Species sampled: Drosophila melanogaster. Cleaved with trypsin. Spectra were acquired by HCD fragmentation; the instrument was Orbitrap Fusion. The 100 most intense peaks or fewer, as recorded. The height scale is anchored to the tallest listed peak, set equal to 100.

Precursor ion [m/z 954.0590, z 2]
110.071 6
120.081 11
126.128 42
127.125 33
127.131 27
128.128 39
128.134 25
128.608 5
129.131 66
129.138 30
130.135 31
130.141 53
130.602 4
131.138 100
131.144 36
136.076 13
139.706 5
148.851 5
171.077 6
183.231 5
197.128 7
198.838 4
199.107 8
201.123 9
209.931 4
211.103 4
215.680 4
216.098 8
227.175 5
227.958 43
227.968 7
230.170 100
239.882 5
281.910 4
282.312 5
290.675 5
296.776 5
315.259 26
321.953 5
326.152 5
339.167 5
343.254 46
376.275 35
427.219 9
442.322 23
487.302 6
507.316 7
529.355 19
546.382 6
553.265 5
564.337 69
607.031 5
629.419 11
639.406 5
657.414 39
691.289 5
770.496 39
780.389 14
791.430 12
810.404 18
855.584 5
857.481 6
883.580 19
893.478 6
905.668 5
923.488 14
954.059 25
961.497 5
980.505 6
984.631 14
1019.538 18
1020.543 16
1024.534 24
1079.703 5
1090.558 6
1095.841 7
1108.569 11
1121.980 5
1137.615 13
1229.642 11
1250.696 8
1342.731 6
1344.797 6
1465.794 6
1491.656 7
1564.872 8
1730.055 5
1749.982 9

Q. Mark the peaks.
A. 376.275 (y(1) +K[+229.1629]); 507.316 (y(2) +M); 564.337 (y(3) +G); 810.404 (y(5) +MD); 923.488 (y(6) +L); 1024.534 (y(7) +T); 1137.615 (y(8) +L); 1250.696 (y(9) +L); 1465.794 (y(11) +SQ); 1564.872 (y(12) +V); 343.254 (b(1) +[+229.1629]-I); 442.322 (b(2) +V); 529.355 (b(3) +S); 657.414 (b(4) +Q); 770.496 (b(5) +L); 883.580 (b(6) +L); 984.631 (b(7) +T); 639.406 (b(4)-H2O); 1079.703 (b(8)-H2O); 315.259 (a(1)); 629.419 (a(4)); 855.584 (a(6)); 954.059 (precursor(2+)); 216.098 (int(SQ)); 227.175 (int(LL)); 230.170 (intact tag); 126.128 (reporter); 127.125 (reporter); 127.131 (reporter); 128.128 (reporter); 128.134 (reporter); 129.131 (reporter); 129.138 (reporter); 130.135 (reporter); 130.141 (reporter); 131.138 (reporter); 131.144 (reporter)

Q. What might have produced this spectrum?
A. [+229.1629]-IVSQLLTLMDGMK[+229.1629]
P(correct): 0.99

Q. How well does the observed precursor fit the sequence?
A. The calculated m/z is 954.0591, so the error is -0.1 ppm.

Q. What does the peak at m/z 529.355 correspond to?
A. The ion at m/z 529.355 is b(3), corresponding to the first 3 residues (IVS), charge 1+.